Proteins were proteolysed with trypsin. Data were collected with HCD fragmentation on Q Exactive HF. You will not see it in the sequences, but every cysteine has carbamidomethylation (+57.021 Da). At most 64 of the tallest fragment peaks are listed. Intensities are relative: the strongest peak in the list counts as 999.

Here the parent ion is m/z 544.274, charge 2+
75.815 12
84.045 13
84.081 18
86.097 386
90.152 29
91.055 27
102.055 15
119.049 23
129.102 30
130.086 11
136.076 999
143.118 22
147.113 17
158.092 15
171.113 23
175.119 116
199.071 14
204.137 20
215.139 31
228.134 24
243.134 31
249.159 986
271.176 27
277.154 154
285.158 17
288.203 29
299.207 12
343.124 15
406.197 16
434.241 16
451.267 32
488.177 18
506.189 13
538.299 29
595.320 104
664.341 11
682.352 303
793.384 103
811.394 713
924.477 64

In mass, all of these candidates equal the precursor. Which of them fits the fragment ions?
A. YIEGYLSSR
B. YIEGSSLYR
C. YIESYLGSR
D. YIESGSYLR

Option D: YIESGSYLR. The b and y ion matches total 6 for A, 8 for B, 7 for C and 10 for D.

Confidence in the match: 0.99
Peak identities: 175.119 is y1, 288.203 is y2, 451.267 is y3, 538.299 is y4, 595.320 is y5, 682.352 is y6, 811.394 is y7, 924.477 is y8, 277.154 is b2, 406.197 is b3, 158.092 is y1-NH3, 271.176 is y2-NH3, 434.241 is y3-NH3, 664.341 is y6-H2O, 793.384 is y7-H2O, 249.159 is a2, 215.139 is internal IE-CO, 243.134 is internal IE, 84.045 is imm E-H2O, 86.097 is imm L/I, 102.055 is imm E, 136.076 is imm Y